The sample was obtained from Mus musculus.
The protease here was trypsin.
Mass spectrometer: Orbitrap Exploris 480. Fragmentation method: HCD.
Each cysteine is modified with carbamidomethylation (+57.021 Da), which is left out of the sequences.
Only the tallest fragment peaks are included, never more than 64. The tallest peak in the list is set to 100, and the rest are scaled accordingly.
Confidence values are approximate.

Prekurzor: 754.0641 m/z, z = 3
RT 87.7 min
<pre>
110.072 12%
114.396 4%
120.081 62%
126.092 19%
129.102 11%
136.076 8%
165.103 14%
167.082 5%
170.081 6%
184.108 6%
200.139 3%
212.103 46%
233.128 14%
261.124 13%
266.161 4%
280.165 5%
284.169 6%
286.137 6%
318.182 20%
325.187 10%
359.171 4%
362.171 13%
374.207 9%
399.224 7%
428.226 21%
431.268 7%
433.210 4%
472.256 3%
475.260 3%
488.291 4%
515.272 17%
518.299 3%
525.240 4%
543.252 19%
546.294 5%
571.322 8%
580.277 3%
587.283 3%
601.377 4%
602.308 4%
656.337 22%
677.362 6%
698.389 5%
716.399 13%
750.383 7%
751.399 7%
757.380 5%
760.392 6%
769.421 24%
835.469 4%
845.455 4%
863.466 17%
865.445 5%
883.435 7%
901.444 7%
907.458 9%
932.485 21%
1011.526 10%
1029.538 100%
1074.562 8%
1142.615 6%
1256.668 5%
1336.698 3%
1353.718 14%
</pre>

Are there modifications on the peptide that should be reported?
Yes, the peptide bears malonylation on K2.

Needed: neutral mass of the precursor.
In daltons, 2259.170, from (m/z − 1.00728) × 3.

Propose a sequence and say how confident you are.
FK(mal)LGLDFPNLPYLIDGSHK
Match probability: 0.99

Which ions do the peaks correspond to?
- immonium H, 110.072
- immonium F, 120.081
- y1-H2O, 129.102
- immonium Y, 136.076
- PN-CO internal, 184.108
- PN internal, 212.103
- PY-CO internal, 233.128
- PY internal, 261.124
- y2-H2O, 266.161
- y2, 284.169
- PNL internal, 325.187
- FPN internal, 359.171
- b2, 362.171
- LPY internal, 374.207
- LGLD internal, 399.224
- y4, 428.226
- GLDF internal, 433.210
- FPNL internal, 472.256
- b3, 475.260
- y9^2, 515.272
- y5-H2O, 525.240
- y5, 543.252
- y6, 656.337
- y12^2, 677.362
- PNLPYL internal, 698.389
- b6, 760.392
- y7, 769.421
- b7, 907.458
- y8, 932.485
- y9-H2O, 1011.526
- y9, 1029.538
- y10, 1142.615
- y11, 1256.668
- y12-NH3, 1336.698
- y12, 1353.718

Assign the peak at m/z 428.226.
What appears at m/z 428.226 is y4, namely the last 4 residues (GSHK), charge 1+.

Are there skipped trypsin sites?
None.

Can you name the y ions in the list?
y2, y4, y5, y6, y7, y8, y9, y10, y11 and y12.

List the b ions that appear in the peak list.
b2, b3, b6 and b7.